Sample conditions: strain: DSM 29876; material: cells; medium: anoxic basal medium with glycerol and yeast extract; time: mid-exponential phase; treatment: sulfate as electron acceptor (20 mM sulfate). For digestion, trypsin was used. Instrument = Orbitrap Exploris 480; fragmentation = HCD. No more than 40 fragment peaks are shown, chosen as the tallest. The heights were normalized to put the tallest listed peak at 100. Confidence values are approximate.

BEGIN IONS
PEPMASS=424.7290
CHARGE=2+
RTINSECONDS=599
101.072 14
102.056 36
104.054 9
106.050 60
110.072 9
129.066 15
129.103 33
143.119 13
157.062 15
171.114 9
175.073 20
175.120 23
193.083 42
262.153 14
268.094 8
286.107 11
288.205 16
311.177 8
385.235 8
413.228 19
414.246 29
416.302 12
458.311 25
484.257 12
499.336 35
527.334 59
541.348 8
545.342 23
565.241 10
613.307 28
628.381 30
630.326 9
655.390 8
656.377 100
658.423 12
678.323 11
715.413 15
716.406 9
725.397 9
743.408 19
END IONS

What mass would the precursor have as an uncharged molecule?
First m/z − 1.00728, then × 2: 847.443 Da.

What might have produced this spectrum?
SRGLIESS, 98%

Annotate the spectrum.
106.050 → y1 +S
193.083 → y2 +S
414.246 → b4
527.334 → b5 +I
656.377 → b6 +E
743.408 → b7 +S
175.073 → y2-H2O
725.397 → b7-H2O
499.336 → a5
628.381 → a6
715.413 → a7
143.119 → int(GL-CO)
171.114 → int(GL)
102.056 → imm. E

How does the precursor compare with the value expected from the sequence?
m/z calculated: 424.7272. Resulting error: +4.1 ppm.

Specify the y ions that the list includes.
y1 and y2.

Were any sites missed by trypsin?
1, C-terminal to R2.